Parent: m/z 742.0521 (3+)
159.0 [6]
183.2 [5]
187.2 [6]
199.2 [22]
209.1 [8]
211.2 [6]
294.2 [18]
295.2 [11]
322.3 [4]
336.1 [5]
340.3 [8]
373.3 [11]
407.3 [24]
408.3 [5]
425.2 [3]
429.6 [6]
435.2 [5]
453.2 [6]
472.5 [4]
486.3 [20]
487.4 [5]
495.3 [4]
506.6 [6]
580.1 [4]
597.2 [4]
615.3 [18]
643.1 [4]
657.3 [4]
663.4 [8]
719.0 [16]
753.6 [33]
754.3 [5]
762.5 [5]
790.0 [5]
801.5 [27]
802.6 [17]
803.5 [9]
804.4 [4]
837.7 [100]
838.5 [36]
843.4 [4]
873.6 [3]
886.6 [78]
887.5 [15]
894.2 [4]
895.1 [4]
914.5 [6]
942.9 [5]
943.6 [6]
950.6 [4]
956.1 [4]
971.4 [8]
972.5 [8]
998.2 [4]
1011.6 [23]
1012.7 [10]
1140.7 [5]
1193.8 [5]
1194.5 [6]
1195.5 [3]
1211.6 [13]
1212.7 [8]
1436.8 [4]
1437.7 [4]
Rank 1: EPLIPAS[+79.9663]PKAEPIWELPTR 98%
Modifications: phosphorylation on S7; Molecular formula: C100H159N24O31P; Theoretical neutral mass: 2223.1341 Da; Cleavages seen: 11 of 18; Neutral mass: 2223.134 Da; Residues whose order the peaks leave open: E1-L3, P5-S7, P8-K9, P17-R19
Assignments: [(159.0, "Imm-W"), (187.2, "y3++"), (199.2, "a2"), (209.1, "b2-H2O"), (340.3, "b3"), (373.3, "y3"), (435.2, "b4-H2O"), (453.2, "b4"), (486.3, "y4"), (487.4, "y4 isotope"), (615.3, "y5"), (663.4, "b13-H3PO4++"), (719.0, "y12++"), (753.6, "y13-H3PO4++"), (801.5, "y6"), (837.7, "y15-H3PO4++ or y14++"), (886.6, "y15++"), (894.2, "y16-H3PO4++"), (914.5, "y7"), (942.9, "y16++"), (950.6, "y17-H3PO4++"), (1011.6, "y8"), (1012.7, "y8 isotope"), (1140.7, "y9"), (1211.6, "y10"), (1436.8, "y12"), (1437.7, "y12 isotope")]

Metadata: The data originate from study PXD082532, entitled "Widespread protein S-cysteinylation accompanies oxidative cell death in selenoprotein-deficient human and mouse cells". Species listed for the study: Homo sapiens and Mus musculus. The study asks whether disrupting selenocysteine metabolism upstream of GPX4 drives oxidative cell death, measuring protein S-cysteinylation. PSTK-knockout human HT-1080 cells and Txnrd1-knockout mouse Pfa1 cells were treated with or without buthionine sulfoximine to deplete glutathione, in the presence of liproxstatin-1, and cysteinylated, NEM-capped and unmodified cysteines were quantified in the same run. Sample details: extract: in-gel tryptic digest. The sample was digested using trypsin. Fragmentation was carried out by HCD, with Orbitrap Fusion Lumos as the instrument. Fragment masses are of low resolution, good to about 0.5 m/z.